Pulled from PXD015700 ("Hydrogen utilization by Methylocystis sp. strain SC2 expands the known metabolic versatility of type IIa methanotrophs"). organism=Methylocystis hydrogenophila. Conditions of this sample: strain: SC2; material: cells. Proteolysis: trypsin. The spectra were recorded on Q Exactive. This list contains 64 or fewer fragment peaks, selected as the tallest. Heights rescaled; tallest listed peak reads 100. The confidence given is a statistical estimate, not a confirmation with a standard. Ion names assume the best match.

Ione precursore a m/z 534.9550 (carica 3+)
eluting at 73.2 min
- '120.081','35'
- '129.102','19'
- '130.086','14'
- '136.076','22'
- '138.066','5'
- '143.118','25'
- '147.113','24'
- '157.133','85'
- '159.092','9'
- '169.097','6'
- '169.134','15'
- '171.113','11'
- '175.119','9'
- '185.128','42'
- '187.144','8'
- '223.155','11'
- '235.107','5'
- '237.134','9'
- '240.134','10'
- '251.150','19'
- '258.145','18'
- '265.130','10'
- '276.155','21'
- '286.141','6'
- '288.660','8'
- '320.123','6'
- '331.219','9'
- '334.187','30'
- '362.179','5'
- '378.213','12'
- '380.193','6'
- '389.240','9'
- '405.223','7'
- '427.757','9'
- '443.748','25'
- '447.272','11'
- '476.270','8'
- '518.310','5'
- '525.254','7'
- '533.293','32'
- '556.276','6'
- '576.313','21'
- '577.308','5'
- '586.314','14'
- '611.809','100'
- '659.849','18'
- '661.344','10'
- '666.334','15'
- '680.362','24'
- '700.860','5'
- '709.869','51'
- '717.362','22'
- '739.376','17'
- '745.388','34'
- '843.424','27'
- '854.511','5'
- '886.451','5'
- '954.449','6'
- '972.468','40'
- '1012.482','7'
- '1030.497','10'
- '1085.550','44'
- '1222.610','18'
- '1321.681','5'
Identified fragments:
147.113	y(1) +K
276.155	y(2) +E
389.240	y(3) +I
476.270	y(4) +S
533.293	y(5) +G
680.362	y(6) +F
843.424	y(7) +Y
972.468	y(8) +E
1085.550	y(9) +L
1222.610	y(10) +H
611.809	y(10)(2+)
1321.681	y(11) +V
661.344	y(11)(2+)
709.869	y(12)(2+) +P
745.388	y(13)(2+) +A
185.128	b(2) +IA
518.310	b(5) +PVH
129.102	y(1)-H2O
130.086	y(1)-NH3
258.145	y(2)-H2O
954.449	y(8)-H2O
700.860	y(12)-H2O(2+)
157.133	a(2)
169.097	AP internal
223.155	HL-CO internal
237.134	VH internal
251.150	HL internal
334.187	PVH internal
380.193	HLE internal
405.223	APVH internal
447.272	PVHL internal
576.313	PVHLE internal
739.376	PVHLEY internal
120.081	imm. F
136.076	imm. Y
Call: IAPVHLEYFGSIEK
ID confidence: confident
Chemical formula: C76H115N17O21; Matched intensity: 74%; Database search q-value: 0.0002; From protein: UDP-N-acetylmuramoyl-tripeptide--D-alanyl-D-alanine ligase (murF, A0A3G8M6W2); Residues: 192-205; Residues whose order the peaks leave open: none